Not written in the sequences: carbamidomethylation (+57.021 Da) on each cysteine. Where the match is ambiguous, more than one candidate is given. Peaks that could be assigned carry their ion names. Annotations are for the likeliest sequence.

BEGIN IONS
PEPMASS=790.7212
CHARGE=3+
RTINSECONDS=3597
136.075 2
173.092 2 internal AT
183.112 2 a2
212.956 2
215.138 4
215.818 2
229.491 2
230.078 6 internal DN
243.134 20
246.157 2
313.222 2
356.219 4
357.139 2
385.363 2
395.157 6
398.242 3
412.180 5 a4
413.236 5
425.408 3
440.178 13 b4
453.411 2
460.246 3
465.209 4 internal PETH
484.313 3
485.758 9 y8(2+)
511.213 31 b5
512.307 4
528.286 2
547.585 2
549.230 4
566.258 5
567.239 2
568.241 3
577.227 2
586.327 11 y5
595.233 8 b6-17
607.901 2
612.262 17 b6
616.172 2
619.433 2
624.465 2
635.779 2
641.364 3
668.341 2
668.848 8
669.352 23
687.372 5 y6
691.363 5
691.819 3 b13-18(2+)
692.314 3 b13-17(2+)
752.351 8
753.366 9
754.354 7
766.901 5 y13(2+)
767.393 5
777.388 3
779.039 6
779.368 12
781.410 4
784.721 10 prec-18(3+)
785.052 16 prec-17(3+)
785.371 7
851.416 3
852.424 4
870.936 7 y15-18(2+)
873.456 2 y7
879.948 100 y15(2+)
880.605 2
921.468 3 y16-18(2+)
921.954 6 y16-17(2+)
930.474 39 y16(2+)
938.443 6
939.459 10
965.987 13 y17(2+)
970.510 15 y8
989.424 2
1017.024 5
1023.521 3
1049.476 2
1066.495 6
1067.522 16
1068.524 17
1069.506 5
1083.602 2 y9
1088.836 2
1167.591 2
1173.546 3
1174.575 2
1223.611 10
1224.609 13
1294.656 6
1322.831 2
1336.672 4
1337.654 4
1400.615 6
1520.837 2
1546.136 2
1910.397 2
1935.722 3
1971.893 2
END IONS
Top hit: (-17.03)-QVDNATPETHPNLPWTPSNLR 90%
Modifications: cyclisation to pyroglutamate on the N-terminus
Calculated mass: 2369.1400 Da
Precursor error: +0.7 ppm
Matched intensity: 49%
Bond coverage: 9 of 20
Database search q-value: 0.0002
Protein match: Pre-mRNA-splicing factor prp5 (prp5, O13615)
Protein's organism: Schizosaccharomyces pombe
Neutral mass: 2369.142 Da
Looks chimeric with: LEIGVQSVYEDVAR [z=2] - b2 243.134 | y2 246.157 | b3 356.219 | b4 413.236 | b5 512.307 | y6 752.351

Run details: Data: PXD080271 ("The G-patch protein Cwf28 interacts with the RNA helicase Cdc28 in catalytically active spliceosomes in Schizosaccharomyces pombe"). The sample was prepared from Schizosaccharomyces pombe. Sample conditions: strain: h- cwf28-TAP::KanMX4; genotype: Cwf28 C-terminally TAP-tagged; material: tandem affinity purification eluate from cells; treatment: bait: Cwf28-TAP; medium: YE + 5S, 32 °C; extract: tandem affinity purification, tryptic digest. enzyme=trypsin. Instrument: LTQ Orbitrap Elite (fragmentation by HCD).